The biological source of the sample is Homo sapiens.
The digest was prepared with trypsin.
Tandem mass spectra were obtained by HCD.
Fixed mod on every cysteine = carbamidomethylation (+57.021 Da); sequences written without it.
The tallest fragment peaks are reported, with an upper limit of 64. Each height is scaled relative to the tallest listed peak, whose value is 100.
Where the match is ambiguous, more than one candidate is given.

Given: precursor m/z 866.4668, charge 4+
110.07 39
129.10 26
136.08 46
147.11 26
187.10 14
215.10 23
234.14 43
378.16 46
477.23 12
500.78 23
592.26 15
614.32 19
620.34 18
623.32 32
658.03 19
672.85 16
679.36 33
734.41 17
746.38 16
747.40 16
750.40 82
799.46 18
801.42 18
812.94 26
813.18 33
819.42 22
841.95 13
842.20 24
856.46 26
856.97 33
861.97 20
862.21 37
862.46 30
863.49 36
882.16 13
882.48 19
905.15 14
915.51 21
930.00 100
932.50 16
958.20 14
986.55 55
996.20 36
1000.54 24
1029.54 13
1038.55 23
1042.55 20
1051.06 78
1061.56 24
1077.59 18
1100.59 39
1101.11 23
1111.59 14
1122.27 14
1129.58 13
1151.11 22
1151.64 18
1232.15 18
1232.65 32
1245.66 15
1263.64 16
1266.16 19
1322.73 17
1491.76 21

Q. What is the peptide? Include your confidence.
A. VDYVDKVLETTVEIFNKLNLEHIATSSAVSK
Assignment confidence: 99%
Other candidates: n/a

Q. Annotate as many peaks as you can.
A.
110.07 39 imm H
129.10 26 y1-18
136.08 46 imm Y
147.11 26 y1
187.10 14 a2
215.10 23 b2
234.14 43 y2
378.16 46 b3
477.23 12 b4
500.78 23 y10(2+)
592.26 15 b5
614.32 19 none
620.34 18 y17(3+)
623.32 32 b11-18(2+)
658.03 19 y18(3+)
672.85 16 b12-18(2+)
679.36 33 y7
734.41 17 none
746.38 16 b13(2+)
747.40 16 none
750.40 82 y8
799.46 18 y15(2+)
801.42 18 y22(3+)
812.94 26 y29(4+)
813.18 33 y29(4+)+i
819.42 22 b7
841.95 13 none
842.20 24 none
856.46 26 y16(2+)
856.97 33 y16(2+)+i
861.97 20 precursor-18(4+)
862.21 37 precursor-17(4+)
862.46 30 precursor-17(4+)+i
863.49 36 y9
882.16 13 none
882.48 19 none
905.15 14 b23(3+)
915.51 21 none
930.00 100 y17(2+)
932.50 16 b8
958.20 14 none
986.55 55 y18(2+)
996.20 36 y27(3+)
1000.54 24 y10
1029.54 13 none
1038.55 23 none
1042.55 20 y19-17(2+)
1051.06 78 y19(2+)
1061.56 24 b9
1077.59 18 none
1100.59 39 y20(2+)
1101.11 23 none
1111.59 14 y11-18
1122.27 14 none
1129.58 13 y11
1151.11 22 y21(2+)
1151.64 18 none
1232.15 18 b21(2+)
1232.65 32 b21(2+)+i
1245.66 15 none
1263.64 16 b11
1266.16 19 y23(2+)
1322.73 17 y24(2+)
1491.76 21 b13